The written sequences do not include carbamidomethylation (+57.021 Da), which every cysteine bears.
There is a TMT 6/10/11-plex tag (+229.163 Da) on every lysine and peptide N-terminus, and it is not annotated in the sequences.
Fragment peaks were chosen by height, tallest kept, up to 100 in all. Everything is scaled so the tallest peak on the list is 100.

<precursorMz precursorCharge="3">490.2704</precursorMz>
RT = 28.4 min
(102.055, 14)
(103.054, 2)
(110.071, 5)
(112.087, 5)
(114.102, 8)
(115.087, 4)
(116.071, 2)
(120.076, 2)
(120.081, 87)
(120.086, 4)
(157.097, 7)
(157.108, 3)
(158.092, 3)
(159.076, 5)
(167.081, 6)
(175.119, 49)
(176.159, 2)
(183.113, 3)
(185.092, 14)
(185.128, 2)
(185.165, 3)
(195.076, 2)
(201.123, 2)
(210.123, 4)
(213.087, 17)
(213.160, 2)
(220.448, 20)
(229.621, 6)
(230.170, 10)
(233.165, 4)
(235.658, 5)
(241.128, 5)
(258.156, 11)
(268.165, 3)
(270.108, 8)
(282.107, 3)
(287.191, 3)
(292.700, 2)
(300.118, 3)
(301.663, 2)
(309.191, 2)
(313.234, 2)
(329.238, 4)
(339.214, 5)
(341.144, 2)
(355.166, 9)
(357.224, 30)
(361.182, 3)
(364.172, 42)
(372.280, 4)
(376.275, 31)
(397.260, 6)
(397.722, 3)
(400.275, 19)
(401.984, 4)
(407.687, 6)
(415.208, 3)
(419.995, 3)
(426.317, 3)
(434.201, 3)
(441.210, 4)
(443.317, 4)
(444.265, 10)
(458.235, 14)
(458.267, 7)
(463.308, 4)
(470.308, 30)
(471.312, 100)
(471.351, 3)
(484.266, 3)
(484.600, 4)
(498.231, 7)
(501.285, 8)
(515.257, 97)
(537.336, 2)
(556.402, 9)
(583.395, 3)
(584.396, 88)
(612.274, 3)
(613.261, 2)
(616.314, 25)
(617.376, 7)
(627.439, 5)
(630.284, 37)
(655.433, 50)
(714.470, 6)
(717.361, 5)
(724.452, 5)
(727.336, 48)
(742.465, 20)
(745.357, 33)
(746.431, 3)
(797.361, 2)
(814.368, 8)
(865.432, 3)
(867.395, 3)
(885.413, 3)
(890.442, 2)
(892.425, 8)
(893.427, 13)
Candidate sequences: {"GLALASPDGPGER": "99%"}
Chemical formula: C60[13C]4H106N17[15N]O21; Calculated mass: 1467.7884 Da; Matched intensity: 63%; Cleavages seen: 11 of 12; From protein: Aminotransferase class V-fold PLP-dependent enzyme (DQK91_08490, A0A6P1ZHF9); Position in protein: 314-326; Species: Oceanidesulfovibrio marinus; Neutral mass: 1467.789 Da; Residues whose order the peaks leave open: G11-E12
What each peak is: y1 = 175.119 | y3 = 361.182 | y4 = 458.235 | y4++ = 229.621 | y5 = 515.257 | y6 = 630.284 | y7 = 727.336 | y7++ = 364.172 | y8 = 814.368 | y8++ = 407.687 | y9 = 885.413 | b1 = 287.191 | b2 = 400.275 | b3 = 471.312 | b4 = 584.396 | b5 = 655.433 | b6 = 742.465 | y1-H2O = 157.108 | y1-NH3 = 158.092 | y4-NH3 = 441.210 | y5-NH3 = 498.231 | y6-H2O = 612.274 | y6-NH3 = 613.261 | y7-H2O++ = 355.166 | y9-H2O = 867.395 | y9-H2O++ = 434.201 | b6-H2O = 724.452 | a2 = 372.280 | a3 = 443.317 | a4 = 556.402 | a5 = 627.439 | a6 = 714.470 | p-H2O+++ = 484.266 | internal SP-CO = 157.097 | internal AS = 159.076 | internal SP-H2O = 167.081 | internal SP = 185.092 | internal LA = 185.128 | internal PD = 213.087 | internal PDG = 270.108 | internal SPD-H2O = 282.107 | internal SPD = 300.118 | internal GPGE = 341.144 | Imm-E = 102.055 | Imm-R-NH3 = 112.087 | tag ion = 230.170 | p-H2O+++ isotope = 484.600

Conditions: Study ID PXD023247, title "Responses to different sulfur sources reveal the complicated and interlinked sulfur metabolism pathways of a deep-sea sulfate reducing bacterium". Sample organism: Oceanidesulfovibrio marinus. The digesting enzyme was trypsin. Spectra were recorded on Q Exactive Plus using HCD fragmentation.